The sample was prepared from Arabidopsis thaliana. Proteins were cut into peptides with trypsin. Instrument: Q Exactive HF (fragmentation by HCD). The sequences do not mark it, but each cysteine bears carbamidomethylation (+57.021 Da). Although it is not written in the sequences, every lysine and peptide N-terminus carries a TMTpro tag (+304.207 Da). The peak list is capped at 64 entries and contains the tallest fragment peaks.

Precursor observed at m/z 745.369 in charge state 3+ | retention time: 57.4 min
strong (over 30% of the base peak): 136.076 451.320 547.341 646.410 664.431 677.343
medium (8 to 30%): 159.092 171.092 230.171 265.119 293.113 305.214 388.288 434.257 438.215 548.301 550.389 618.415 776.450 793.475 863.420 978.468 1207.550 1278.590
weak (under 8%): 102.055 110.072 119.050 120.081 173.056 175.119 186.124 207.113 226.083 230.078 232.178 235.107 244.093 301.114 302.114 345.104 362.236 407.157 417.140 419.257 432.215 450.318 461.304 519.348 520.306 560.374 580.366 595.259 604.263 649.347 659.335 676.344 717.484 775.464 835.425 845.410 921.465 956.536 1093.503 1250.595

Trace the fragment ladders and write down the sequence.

The precursor has m/z 745.369 and charge 3+, which gives a neutral mass of 2233.085 Da.

y series (read from the C-terminus; start 19.018, water plus a proton):
y1 451.320: +432.302 = K(+304.21)
y2 550.389: +99.069 = V
y3 664.431: +114.042 = N
y4 793.475: +129.044 = E
y5 956.536: +163.061 = Y
Gap from the last y ion to MH+: 1277.56 = an unread stretch

Beginning at a proton (1.007), read the b ions from the N-terminus:
b1 362.236: +361.229 = G with the terminal +304.21
b2 419.257: +57.021 = G
b3 548.301: +129.044 = E
b4 677.343: +129.042 = E
b5 863.420: +186.077 = W

Across the two ladders, b 863.420 to the complement of y 956.536: 415.14 = an unread stretch

Putting the steps together: GGEEW[415.14]YENVK. This is not a full sequence.

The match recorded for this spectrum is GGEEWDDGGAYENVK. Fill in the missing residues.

Gap 415.14 -> DDGGA (415.134)
Whole peptide: calculated 2233.078 Da, measured 2233.085.

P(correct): 99%
Peak assignments: [(102.055, "imm. E"), (136.076, "imm. Y"), (159.092, "imm. W"), (173.056, "DG internal"), (207.113, "AY-CO internal"), (226.083, "EN-H2O internal"), (230.078, "DGG internal"), (235.107, "AY internal"), (244.093, "EN internal"), (265.119, "YE-CO internal"), (293.113, "YE internal"), (301.114, "DGGA internal"), (302.114, "WD internal"), (305.214, "tag ion"), (345.104, "DDGG internal"), (362.236, "b1"), (407.157, "YEN internal"), (417.140, "WDD internal"), (419.257, "b2"), (451.320, "y1"), (520.306, "a3"), (548.301, "b3"), (550.389, "y2"), (649.347, "a4"), (659.335, "b4-H2O"), (664.431, "y3"), (677.343, "b4"), (775.464, "y4-H2O"), (776.450, "y4-NH3"), (793.475, "y4"), (835.425, "a5"), (845.410, "b5-H2O"), (863.420, "b5"), (956.536, "y5")]